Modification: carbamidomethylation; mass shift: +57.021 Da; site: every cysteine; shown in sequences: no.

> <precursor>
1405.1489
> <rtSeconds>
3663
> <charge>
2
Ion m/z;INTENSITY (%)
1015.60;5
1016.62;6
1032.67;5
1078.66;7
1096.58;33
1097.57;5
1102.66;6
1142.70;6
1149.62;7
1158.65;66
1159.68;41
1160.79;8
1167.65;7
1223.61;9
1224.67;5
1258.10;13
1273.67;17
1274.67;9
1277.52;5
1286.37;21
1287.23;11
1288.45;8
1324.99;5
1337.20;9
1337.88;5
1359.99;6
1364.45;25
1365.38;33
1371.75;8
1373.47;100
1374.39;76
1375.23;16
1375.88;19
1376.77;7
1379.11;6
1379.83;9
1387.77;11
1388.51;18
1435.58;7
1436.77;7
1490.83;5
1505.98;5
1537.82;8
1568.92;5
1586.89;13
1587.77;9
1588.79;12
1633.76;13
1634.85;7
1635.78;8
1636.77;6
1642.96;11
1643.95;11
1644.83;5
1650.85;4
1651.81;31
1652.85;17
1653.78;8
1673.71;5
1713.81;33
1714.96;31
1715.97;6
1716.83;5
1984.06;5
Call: HTGPGILSM[Oxidation]AN[Deamidated]AGPNTN[Deamidated]GSQFFICTAK, probability 65%; HTGPGILSM[Oxidation]ANAGPN[Deamidated]TN[Deamidated]GSQFFICTAK, probability 15%; HTGPGILSM[Oxidation]AN[Deamidated]AGPNTNGSQ[Deamidated]FFICTAK, probability 5%
Measured neutral mass: 2808.283 Da
What each peak is for the first candidate:
- b(11)-H2O, 1078.66
- b(11), 1096.58
- b(11) iso1, 1097.57
- b(12)-H2O, 1149.62
- y(10), 1158.65
- y(10) iso1, 1159.68
- b(12), 1167.65
- b(13), 1224.67
- y(11), 1273.67
- y(11) iso1, 1274.67
- y(25)++, 1286.37
- b(17)-H2O, 1633.76
- y(15), 1642.96
- y(15) iso1, 1643.95
- b(17), 1651.81
- b(17) iso1, 1652.85
- y(16), 1713.81
- y(16) iso1, 1714.96

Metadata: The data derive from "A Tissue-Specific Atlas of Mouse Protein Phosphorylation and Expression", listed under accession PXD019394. This one is from Mus musculus. Tissue protein extracts separated by SDS-PAGE (65 µg), gel slices digested in-gel with trypsin; phosphopeptides enriched by SCX fractionation and IMAC; LC-MS/MS on LTQ-Velos-Orbitrap. The sample: run type: fraction series; material: brain; extract: whole proteome, in-gel tryptic digest; fraction: 11. Digestion: trypsin. Fragmentation was carried out by CID. Low-resolution MS/MS; allow 0.5 m/z on fragment masses.